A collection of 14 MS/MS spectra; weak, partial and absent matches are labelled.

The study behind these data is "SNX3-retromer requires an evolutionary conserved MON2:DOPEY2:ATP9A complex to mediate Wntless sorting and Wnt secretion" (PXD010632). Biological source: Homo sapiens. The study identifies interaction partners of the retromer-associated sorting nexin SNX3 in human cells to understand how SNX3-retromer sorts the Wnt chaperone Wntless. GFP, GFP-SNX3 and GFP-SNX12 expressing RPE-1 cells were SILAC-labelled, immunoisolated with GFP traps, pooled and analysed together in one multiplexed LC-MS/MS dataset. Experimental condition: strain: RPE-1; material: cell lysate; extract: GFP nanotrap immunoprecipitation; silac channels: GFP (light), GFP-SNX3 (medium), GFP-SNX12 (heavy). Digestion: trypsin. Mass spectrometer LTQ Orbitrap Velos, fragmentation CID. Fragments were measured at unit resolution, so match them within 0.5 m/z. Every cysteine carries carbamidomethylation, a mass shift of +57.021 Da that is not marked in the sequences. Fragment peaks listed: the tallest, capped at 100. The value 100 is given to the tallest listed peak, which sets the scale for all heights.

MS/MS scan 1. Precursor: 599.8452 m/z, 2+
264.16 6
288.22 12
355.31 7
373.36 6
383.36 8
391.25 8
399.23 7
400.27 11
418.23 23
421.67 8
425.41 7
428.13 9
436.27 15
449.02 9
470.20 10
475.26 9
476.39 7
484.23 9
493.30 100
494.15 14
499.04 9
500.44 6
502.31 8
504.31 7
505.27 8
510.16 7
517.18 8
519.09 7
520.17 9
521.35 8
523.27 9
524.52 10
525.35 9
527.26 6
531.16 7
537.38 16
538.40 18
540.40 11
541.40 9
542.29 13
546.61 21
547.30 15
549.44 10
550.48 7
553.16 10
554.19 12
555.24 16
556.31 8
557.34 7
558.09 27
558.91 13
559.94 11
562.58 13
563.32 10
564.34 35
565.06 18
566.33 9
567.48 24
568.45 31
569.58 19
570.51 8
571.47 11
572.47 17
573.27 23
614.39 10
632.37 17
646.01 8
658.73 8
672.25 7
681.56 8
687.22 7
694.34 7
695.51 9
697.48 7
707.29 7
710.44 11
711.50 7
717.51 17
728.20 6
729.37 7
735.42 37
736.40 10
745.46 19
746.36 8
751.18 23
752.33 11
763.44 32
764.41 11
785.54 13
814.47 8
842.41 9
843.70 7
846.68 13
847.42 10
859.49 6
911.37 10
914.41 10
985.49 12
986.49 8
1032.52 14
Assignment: R(+10)GETLPVPGPR(+10), probability 60%; something else, probability 40%
Peak identities: 264.16 -> y2-H2O; 418.23 -> y4-H2O; 436.27 -> y4 or b4-H2O; 632.37 -> y6; 735.42 -> a7; 745.46 -> y7 or b7-H2O; 763.44 -> b7; 764.41 -> b7 isotope; 1032.52 -> y10

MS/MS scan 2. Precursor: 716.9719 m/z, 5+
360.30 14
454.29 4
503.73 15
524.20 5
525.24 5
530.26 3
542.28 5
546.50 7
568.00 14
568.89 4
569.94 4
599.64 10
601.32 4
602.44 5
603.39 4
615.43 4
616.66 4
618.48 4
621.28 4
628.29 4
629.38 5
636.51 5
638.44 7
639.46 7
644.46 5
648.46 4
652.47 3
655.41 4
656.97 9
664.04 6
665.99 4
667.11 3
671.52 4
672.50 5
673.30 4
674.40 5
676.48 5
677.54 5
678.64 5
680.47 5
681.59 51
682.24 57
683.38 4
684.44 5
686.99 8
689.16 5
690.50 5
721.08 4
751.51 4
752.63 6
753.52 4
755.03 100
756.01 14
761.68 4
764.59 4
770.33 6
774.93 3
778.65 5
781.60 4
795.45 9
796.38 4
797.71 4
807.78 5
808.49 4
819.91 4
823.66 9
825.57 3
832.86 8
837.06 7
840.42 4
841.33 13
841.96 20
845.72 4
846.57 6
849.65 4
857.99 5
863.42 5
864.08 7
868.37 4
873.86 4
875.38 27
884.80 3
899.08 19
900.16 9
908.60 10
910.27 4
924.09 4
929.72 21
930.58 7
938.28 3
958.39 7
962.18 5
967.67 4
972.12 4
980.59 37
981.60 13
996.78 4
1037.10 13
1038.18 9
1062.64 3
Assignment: AM(ox)SR(+10)PILYSNWLSK(+8)DYIPVDQEELR(+10)DYVK(+8), probability 99%
Elemental formula: C136[13C]24H246N28[15N]12O49S; Monoisotopic mass: 3579.8157 Da; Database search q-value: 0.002; Protein: Cytoplasmic dynein 1 heavy chain 1 (DYNC1H1, Q14204)
Peak identities: 599.64 -> y9(2+) or b15(3+); 656.97 -> y10(2+); 682.24 -> b6; 683.38 -> b6 isotope; 755.03 -> y12(2+); 795.45 -> b7; 796.38 -> b7 isotope; 841.33 -> b14(2+); 875.38 -> y21(3+) or b22-H2O(3+); 899.08 -> b15(2+); 929.72 -> y22(3+); 980.59 -> b16(2+); 1037.10 -> b17(2+)

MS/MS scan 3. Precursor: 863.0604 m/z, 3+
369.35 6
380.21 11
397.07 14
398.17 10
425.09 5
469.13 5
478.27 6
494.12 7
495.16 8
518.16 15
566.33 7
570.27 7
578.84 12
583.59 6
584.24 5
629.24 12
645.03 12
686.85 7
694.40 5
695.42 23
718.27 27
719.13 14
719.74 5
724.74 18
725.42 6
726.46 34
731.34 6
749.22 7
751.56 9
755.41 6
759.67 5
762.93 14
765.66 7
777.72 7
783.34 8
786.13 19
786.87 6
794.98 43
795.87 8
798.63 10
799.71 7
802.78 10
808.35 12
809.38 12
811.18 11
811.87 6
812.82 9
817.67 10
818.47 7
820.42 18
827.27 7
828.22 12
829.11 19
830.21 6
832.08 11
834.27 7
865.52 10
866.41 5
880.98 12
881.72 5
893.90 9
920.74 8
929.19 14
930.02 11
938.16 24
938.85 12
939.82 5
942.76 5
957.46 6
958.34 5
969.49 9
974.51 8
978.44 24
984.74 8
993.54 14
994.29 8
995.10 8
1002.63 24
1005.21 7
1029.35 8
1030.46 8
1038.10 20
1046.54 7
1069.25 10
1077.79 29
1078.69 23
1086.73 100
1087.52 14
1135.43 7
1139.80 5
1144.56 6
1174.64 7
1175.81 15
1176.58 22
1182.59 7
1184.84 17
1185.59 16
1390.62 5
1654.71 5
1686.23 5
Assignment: EGNNPAENGDAKTDQAQKAEGAGDAK with an M+1 precursor, probability 65%; EGNNPAEN(deam)GDAKTDQAQKAEGAGDAK, probability 15%; something else, probability 20%
Peak identities for the leading candidate: 397.07 -> b4-H2O; 494.12 -> b5-H2O; 495.16 -> b5-NH3; 518.16 -> y6; 629.24 -> y7-H2O; 645.03 -> y13(2+); 694.40 -> b7-H2O; 695.42 -> y14(2+); 718.27 -> y8; 719.13 -> y8 isotope; 724.74 -> y22(3+); 759.67 -> y15(2+); 786.13 -> y16-H2O(2+); 794.98 -> y16(2+); 880.98 -> y18(2+); 938.16 -> y19(2+); 957.46 -> y10-NH3; 974.51 -> y10; 1002.63 -> y20(2+); 1038.10 -> y21(2+); 1069.25 -> b11; 1086.73 -> y22(2+)

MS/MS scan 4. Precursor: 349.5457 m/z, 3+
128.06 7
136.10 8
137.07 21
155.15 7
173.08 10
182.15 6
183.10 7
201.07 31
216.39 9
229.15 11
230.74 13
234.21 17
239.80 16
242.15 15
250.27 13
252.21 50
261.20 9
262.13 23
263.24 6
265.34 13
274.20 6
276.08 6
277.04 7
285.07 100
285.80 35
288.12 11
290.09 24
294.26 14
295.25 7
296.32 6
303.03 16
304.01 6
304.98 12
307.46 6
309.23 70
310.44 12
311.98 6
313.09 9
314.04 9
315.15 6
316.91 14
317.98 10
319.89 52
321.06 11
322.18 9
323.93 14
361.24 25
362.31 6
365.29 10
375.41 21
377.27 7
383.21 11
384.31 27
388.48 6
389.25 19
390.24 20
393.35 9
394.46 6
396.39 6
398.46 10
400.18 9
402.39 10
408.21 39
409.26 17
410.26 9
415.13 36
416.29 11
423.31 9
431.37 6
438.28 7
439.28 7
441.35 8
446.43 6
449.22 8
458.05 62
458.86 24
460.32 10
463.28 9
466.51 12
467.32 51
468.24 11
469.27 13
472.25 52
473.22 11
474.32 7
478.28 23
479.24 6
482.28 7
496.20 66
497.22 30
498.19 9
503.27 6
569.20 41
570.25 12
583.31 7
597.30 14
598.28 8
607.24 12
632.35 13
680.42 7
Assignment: LK(+8)VEPGYPK(+8), probability 99%
Elemental formula: C37[13C]12H79N7[15N]4O13; Monoisotopic mass: 1045.6143 Da; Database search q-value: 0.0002; Protein: Matrix metalloproteinase-14 (MMP14, P50281)
Peak identities: 136.10 -> imm. Y; 155.15 -> y1; 239.80 -> b4(2+); 250.27 -> b2; 252.21 -> y2; 285.07 -> y5(2+); 288.12 -> b5(2+); 316.91 -> b6(2+); 398.46 -> b7(2+); 415.13 -> y3; 416.29 -> y3 isotope; 467.32 -> y8(2+); 472.25 -> y4; 473.22 -> y4 isotope; 478.28 -> b4; 479.24 -> b4 isotope; 569.20 -> y5; 570.25 -> y5 isotope; 632.35 -> b6

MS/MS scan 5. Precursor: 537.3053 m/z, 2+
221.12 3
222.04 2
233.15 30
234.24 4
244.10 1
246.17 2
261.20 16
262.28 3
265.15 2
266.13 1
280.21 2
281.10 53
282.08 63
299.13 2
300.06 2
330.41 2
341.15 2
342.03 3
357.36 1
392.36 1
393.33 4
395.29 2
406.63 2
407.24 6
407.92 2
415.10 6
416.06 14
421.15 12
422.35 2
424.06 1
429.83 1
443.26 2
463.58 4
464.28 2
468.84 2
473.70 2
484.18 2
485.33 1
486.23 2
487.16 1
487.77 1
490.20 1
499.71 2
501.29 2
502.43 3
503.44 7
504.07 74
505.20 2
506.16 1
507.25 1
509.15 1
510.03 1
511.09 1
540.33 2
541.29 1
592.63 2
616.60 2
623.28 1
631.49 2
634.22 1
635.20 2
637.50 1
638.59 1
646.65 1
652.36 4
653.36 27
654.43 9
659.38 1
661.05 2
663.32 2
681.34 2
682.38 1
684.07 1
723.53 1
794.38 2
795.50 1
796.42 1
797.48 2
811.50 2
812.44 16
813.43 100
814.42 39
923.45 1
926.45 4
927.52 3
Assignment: FLCIFLEK(+4), probability 99%
Elemental formula: C52H76[2H]4N10O12S; Monoisotopic mass: 1072.5929 Da; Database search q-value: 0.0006; Protein: DNA-dependent protein kinase catalytic subunit (PRKDC, P78527)
Peak identities: 233.15 -> a2; 261.20 -> b2; 393.33 -> y3; 407.24 -> y6(2+); 421.15 -> b3; 422.35 -> b3 isotope; 540.33 -> y4; 653.36 -> y5; 654.43 -> y5 isotope; 663.32 -> b5-H2O; 681.34 -> b5; 682.38 -> b5 isotope; 794.38 -> b6; 813.43 -> y6; 814.42 -> y6 isotope; 926.45 -> y7; 927.52 -> y7 isotope

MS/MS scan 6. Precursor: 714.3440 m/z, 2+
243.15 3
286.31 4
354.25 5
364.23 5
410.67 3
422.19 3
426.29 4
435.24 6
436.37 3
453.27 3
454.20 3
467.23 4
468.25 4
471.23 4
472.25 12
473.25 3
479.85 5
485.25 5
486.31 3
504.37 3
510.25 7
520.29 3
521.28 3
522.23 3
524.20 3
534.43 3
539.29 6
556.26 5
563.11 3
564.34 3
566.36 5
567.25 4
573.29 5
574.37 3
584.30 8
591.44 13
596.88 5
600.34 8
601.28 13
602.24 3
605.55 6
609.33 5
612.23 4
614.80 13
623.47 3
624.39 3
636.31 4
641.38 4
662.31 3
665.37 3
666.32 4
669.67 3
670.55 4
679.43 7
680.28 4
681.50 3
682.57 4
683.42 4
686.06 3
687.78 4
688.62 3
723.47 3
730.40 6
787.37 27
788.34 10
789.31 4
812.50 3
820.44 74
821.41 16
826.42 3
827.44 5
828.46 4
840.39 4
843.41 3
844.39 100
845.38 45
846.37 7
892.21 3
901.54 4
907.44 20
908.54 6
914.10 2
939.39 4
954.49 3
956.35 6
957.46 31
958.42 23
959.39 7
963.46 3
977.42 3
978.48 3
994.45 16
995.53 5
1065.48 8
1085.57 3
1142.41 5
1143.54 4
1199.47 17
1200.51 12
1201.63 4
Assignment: VEGGQLGGEEWTR(+10), probability 99%
Elemental formula: C54[13C]6H92N14[15N]4O22; Monoisotopic mass: 1426.6716 Da; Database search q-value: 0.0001; Protein: SHC-transforming protein 1 (SHC1, P29353)
Peak identities: 453.27 -> b5-H2O; 471.23 -> b5; 472.25 -> y3; 473.25 -> y3 isotope; 566.36 -> b6-H2O; 591.44 -> y11-H2O(2+); 601.28 -> y4; 602.24 -> y4 isotope; 641.38 -> b7; 730.40 -> y5; 787.37 -> y6; 788.34 -> y6 isotope; 826.42 -> y7-H2O; 844.39 -> y7; 845.38 -> y7 isotope; 956.35 -> b10; 957.46 -> y8; 958.42 -> y8 isotope; 1085.57 -> y9; 1199.47 -> y11; 1200.51 -> y11 isotope

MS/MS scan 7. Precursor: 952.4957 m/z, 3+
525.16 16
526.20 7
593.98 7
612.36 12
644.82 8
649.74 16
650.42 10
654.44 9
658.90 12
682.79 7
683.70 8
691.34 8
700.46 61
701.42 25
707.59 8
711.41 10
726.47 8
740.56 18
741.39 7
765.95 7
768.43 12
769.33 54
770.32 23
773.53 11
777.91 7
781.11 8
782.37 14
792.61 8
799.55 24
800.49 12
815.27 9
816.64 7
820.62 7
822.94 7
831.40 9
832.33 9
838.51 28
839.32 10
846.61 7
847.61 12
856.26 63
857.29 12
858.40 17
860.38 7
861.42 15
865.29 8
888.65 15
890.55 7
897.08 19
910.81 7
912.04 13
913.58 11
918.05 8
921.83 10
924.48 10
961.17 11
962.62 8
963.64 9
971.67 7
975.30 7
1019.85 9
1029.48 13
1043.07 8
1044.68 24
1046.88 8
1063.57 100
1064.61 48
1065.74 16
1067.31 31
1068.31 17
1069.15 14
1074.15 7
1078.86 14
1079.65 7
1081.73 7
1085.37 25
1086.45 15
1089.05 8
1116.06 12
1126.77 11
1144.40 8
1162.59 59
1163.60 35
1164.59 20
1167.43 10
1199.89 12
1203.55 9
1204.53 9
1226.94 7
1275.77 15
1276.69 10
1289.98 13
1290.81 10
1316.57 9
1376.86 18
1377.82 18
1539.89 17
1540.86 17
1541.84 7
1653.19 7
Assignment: R(+10)NEDEDSPNK(+8)LYTLVTYVPVTTFK(+8), probability 99%
Elemental formula: C109[13C]18H197N23[15N]8O42; Monoisotopic mass: 2854.4599 Da; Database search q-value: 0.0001; Protein: Large ribosomal subunit protein eL31 (RPL31, P62899)
Peak identities: 525.16 -> b4; 526.20 -> b4 isotope; 654.44 -> b5; 658.90 -> b11(2+); 700.46 -> y6; 701.42 -> y6 isotope; 740.56 -> b12(2+); 769.33 -> b6; 770.32 -> b6 isotope; 777.91 -> y20(3+); 799.55 -> y7; 800.49 -> y7 isotope; 847.61 -> b14(2+); 856.26 -> b7; 857.29 -> b7 isotope; 897.08 -> b15(2+); 962.62 -> y8; 1029.48 -> b17(2+); 1063.57 -> y9; 1064.61 -> y9 isotope; 1067.31 -> b9; 1068.31 -> b9 isotope; 1078.86 -> b18(2+); 1162.59 -> y10; 1163.60 -> y10 isotope; 1203.55 -> b10; 1275.77 -> y11; 1276.69 -> y11 isotope; 1316.57 -> b11; 1376.86 -> y12; 1377.82 -> y12 isotope; 1539.89 -> y13; 1540.86 -> y13 isotope

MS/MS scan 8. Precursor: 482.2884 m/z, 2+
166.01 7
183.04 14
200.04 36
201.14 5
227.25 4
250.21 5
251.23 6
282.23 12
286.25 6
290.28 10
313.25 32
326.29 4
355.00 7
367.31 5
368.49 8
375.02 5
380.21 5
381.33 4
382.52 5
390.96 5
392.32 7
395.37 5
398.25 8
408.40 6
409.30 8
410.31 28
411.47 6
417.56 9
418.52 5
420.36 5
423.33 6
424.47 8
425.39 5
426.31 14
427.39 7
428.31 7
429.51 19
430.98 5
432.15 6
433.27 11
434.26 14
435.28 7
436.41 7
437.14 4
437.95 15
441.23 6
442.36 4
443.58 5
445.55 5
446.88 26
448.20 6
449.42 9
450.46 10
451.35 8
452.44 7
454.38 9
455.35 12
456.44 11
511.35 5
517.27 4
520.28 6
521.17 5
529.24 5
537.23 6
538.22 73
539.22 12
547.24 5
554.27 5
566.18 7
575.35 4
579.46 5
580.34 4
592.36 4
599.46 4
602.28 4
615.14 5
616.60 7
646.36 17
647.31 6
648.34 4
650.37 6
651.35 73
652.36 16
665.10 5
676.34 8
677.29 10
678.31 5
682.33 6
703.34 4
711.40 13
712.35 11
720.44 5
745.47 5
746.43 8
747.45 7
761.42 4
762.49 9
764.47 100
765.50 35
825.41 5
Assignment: AQLLQQTR(+6), probability 99%
Elemental formula: C34[13C]6H72N14O13; Monoisotopic mass: 962.5605 Da; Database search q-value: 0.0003; Protein: Conserved oligomeric Golgi complex subunit 8 (COG8, Q96MW5)
Peak identities: 183.04 -> b2-NH3; 200.04 -> b2; 282.23 -> y2; 313.25 -> b3; 409.30 -> b4-NH3; 410.31 -> y3; 411.47 -> y3 isotope; 426.31 -> b4; 437.95 -> y7-H2O(2+); 446.88 -> y7(2+); 520.28 -> y4-H2O; 538.22 -> y4; 539.22 -> y4 isotope; 554.27 -> b5; 651.35 -> y5; 652.36 -> y5 isotope; 682.33 -> b6; 746.43 -> y6-H2O; 764.47 -> y6; 765.50 -> y6 isotope

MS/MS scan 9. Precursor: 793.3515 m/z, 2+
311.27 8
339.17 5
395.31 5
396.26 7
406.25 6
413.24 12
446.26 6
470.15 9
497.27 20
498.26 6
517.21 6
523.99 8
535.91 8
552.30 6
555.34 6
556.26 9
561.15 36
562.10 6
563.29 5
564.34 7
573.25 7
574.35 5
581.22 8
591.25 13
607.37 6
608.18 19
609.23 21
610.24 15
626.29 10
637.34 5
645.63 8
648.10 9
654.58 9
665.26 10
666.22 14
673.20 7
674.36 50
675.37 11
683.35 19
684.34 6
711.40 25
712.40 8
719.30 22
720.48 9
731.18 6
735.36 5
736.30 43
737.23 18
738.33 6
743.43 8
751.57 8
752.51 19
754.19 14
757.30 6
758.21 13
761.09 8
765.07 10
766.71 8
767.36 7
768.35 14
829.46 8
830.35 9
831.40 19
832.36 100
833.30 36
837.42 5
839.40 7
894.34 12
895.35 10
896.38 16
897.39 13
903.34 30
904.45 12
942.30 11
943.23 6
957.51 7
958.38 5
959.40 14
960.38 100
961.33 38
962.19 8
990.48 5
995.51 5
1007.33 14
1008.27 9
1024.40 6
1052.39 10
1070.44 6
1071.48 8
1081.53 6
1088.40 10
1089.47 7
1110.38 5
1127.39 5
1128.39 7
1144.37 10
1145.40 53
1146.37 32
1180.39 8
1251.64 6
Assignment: GYGYGQGAGTLNM(ox)DR(+10), probability 99%
Elemental formula: C59[13C]6H98N16[15N]4O24S; Monoisotopic mass: 1584.6866 Da; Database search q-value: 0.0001; Protein: Cysteine and glycine-rich protein 2 (CSRP2, Q16527)
Peak identities: 470.15 -> a5; 561.15 -> y4; 562.10 -> y4 isotope; 573.25 -> y11(2+); 608.18 -> b6-H2O; 609.23 -> b6-NH3; 626.29 -> b6; 665.26 -> b7-H2O; 666.22 -> b7-NH3; 674.36 -> y5; 675.37 -> y5 isotope; 683.35 -> y13(2+) or b7; 736.30 -> b8-H2O; 754.19 -> b8; 757.30 -> y6-H2O; 765.07 -> y14(2+); 832.36 -> y7; 833.30 -> y7 isotope; 894.34 -> b10-H2O; 903.34 -> y8; 904.45 -> y8 isotope; 960.38 -> y9; 961.33 -> y9 isotope; 1007.33 -> b11-H2O; 1008.27 -> b11-H2O isotope; 1070.44 -> y10-H2O; 1088.40 -> y10; 1089.47 -> y10 isotope; 1127.39 -> y11-H2O; 1128.39 -> y11-NH3; 1145.40 -> y11; 1146.37 -> y11 isotope

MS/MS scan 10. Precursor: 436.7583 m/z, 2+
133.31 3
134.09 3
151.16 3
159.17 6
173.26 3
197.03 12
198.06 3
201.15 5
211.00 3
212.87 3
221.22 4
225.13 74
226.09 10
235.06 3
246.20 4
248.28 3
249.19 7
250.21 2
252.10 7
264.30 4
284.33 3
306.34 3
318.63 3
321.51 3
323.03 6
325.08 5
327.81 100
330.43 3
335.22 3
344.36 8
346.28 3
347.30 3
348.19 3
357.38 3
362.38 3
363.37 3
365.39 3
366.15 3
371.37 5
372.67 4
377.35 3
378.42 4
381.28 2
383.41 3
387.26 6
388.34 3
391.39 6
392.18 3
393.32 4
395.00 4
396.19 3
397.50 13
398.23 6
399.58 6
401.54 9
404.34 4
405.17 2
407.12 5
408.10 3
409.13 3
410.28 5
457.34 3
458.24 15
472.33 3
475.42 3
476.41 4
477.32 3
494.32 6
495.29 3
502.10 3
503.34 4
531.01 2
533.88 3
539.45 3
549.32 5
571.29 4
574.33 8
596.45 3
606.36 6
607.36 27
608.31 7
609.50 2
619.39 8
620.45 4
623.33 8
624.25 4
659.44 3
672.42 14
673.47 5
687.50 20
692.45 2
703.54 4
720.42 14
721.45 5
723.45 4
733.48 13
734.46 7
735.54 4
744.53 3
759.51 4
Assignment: ISTISSVR(+10), probability 99%
Elemental formula: C30[13C]6H67N7[15N]4O13; Monoisotopic mass: 871.5003 Da; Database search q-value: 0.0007; Protein: Desmoplakin (DSP, P15924)
Peak identities: 201.15 -> b2; 327.81 -> y6-H2O(2+); 458.24 -> y4; 672.42 -> y6; 673.47 -> y6 isotope; 759.51 -> y7

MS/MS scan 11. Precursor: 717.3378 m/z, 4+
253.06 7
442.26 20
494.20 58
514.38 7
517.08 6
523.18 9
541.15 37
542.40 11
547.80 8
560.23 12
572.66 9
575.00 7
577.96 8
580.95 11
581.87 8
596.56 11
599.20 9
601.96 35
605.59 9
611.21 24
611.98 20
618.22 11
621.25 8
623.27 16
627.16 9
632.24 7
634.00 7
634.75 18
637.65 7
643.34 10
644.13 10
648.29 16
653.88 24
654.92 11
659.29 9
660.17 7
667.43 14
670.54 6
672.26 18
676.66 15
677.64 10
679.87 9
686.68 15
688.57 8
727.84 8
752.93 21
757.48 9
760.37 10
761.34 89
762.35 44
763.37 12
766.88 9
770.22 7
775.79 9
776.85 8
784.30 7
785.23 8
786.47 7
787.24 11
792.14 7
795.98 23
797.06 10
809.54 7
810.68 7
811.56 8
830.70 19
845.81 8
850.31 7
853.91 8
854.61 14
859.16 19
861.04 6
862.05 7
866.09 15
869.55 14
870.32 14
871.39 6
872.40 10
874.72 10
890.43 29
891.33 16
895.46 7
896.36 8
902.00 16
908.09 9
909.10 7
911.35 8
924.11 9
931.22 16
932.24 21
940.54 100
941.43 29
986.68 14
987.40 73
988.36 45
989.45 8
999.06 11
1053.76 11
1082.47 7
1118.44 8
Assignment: YPDHMK(+8)QHDFFK(+8)SAMPEGYVQER(+10), probability 99%
Elemental formula: C109[13C]18H182N26[15N]8O37S2; Monoisotopic mass: 2865.3213 Da; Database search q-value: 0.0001; Protein: Green fluorescent protein (GFP, P42212)
Peak identities: 442.26 -> y3; 494.20 -> y8(2+); 523.18 -> b8(2+) or y4-H2O; 541.15 -> y4; 580.95 -> b9(2+); 727.84 -> b11(2+); 761.34 -> y6; 762.35 -> y6 isotope; 795.98 -> b12(2+); 853.91 -> y14(2+); 872.40 -> y7-H2O; 890.43 -> y7; 911.35 -> y15(2+); 940.54 -> b15(2+); 987.40 -> y8; 988.36 -> y8 isotope; 1118.44 -> y9

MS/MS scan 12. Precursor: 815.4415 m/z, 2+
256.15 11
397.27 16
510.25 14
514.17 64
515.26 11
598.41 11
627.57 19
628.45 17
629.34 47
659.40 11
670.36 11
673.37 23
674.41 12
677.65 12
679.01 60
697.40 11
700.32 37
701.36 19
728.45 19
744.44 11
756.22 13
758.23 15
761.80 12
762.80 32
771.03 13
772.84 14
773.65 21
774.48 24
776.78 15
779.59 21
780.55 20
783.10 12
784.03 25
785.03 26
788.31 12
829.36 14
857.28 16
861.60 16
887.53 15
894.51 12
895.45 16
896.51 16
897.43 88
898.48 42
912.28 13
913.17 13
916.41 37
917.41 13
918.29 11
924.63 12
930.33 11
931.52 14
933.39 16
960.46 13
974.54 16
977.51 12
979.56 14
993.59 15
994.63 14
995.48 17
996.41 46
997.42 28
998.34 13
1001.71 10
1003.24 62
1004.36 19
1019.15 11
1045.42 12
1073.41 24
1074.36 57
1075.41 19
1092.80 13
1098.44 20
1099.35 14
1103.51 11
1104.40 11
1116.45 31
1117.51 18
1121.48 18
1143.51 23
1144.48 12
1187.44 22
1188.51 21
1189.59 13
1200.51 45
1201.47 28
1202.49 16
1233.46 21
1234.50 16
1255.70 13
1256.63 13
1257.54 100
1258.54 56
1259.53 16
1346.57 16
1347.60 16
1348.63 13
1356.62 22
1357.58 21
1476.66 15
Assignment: SSVVGGFVSHYLLEK(+8), probability 99%
Elemental formula: C69[13C]6H116N16[15N]2O22; Monoisotopic mass: 1628.8654 Da; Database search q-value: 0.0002; Protein: Unconventional myosin-VI (MYO6, Q9UM54)
Peak identities: 397.27 -> y3; 510.25 -> y4; 629.34 -> y11(2+); 673.37 -> y5; 674.41 -> y5 isotope; 679.01 -> y12(2+); 728.45 -> y13(2+); 897.43 -> y7; 898.48 -> y7 isotope; 996.41 -> y8; 997.42 -> y8 isotope; 1143.51 -> y9; 1144.48 -> y9 isotope; 1200.51 -> y10; 1201.47 -> y10 isotope; 1233.46 -> b12; 1234.50 -> b12 isotope; 1257.54 -> y11; 1258.54 -> y11 isotope; 1346.57 -> b13; 1347.60 -> b13 isotope; 1356.62 -> y12; 1357.58 -> y12 isotope

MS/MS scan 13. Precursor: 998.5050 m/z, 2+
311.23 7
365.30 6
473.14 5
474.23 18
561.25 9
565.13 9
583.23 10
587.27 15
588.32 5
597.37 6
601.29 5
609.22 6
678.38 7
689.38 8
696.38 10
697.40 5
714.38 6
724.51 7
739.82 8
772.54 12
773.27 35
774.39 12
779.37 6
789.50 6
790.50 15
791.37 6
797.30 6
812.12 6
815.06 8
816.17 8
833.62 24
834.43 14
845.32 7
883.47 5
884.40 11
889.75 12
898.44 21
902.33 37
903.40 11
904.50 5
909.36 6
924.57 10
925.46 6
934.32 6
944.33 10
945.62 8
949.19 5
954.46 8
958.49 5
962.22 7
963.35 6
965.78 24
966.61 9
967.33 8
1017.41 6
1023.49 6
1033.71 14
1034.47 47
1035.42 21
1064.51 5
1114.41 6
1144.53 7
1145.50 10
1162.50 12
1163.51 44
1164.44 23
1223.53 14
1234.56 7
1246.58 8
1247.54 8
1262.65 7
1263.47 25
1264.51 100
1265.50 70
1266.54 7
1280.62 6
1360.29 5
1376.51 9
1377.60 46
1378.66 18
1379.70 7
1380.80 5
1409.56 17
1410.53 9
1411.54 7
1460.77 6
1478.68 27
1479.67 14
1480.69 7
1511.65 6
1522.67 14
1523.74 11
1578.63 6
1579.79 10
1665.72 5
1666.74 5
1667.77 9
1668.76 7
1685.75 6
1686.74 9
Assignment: SLESTTLTEK(+4)EGEIYCK(+4), probability 99%
Elemental formula: C84H130[2H]8N20O33S; Monoisotopic mass: 1994.9958 Da; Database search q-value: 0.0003; Protein: Cysteine and glycine-rich protein 2 (CSRP2, Q16527)
Peak identities: 311.23 -> y2; 474.23 -> y3; 587.27 -> y4; 588.32 -> y4 isotope; 601.29 -> b6-H2O; 689.38 -> y11(2+); 714.38 -> b7-H2O; 739.82 -> y12(2+); 773.27 -> y6; 774.39 -> y6 isotope; 790.50 -> y13(2+); 884.40 -> y7-H2O; 898.44 -> y15(2+); 902.33 -> y7; 903.40 -> y7 isotope; 944.33 -> b9-H2O; 1017.41 -> y8-NH3; 1034.47 -> y8; 1035.42 -> y8 isotope; 1145.50 -> y9-H2O; 1163.51 -> y9; 1164.44 -> y9 isotope; 1223.53 -> b11; 1246.58 -> y10-H2O; 1247.54 -> y10-NH3; 1262.65 -> b12-H2O; 1263.47 -> b12-NH3; 1264.51 -> y10; 1265.50 -> y10 isotope; 1280.62 -> b12; 1377.60 -> y11; 1378.66 -> y11 isotope; 1409.56 -> b13; 1410.53 -> b13 isotope; 1460.77 -> y12-H2O; 1478.68 -> y12; 1479.67 -> y12 isotope; 1522.67 -> b14; 1523.74 -> b14 isotope; 1579.79 -> y13; 1667.77 -> b15-H2O; 1685.75 -> b15

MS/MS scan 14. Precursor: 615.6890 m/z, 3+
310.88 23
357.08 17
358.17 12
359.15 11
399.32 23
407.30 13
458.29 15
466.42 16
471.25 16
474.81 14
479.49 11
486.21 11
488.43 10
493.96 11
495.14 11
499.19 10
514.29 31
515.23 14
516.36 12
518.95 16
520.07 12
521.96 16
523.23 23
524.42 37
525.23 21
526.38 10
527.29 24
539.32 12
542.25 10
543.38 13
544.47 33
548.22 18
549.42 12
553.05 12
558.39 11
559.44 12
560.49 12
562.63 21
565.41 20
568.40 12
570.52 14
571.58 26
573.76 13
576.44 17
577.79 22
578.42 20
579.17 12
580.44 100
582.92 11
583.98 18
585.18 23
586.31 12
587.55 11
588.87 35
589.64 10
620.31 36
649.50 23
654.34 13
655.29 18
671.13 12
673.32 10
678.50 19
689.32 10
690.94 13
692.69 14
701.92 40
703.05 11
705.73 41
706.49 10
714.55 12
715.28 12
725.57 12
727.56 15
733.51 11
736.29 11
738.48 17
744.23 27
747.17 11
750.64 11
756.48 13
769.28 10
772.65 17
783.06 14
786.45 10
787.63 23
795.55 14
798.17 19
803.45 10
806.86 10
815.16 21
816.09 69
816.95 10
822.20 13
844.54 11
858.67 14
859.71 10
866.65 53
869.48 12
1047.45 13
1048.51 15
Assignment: ITGYIIK(+8)YEK(+8)PGSPPR(+10), probability 99%
Elemental formula: C67[13C]18H135N13[15N]8O23; Monoisotopic mass: 1844.0406 Da; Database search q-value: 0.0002; Protein: Fibronectin (FN1, P02751)
Peak identities: 523.23 -> y5; 544.47 -> y14(3+); 548.22 -> b5; 620.31 -> y6; 649.50 -> y11(2+); 705.73 -> y12(2+); 756.48 -> y7; 787.63 -> y13(2+); 816.09 -> y14(2+); 866.65 -> y15(2+); 1048.51 -> y9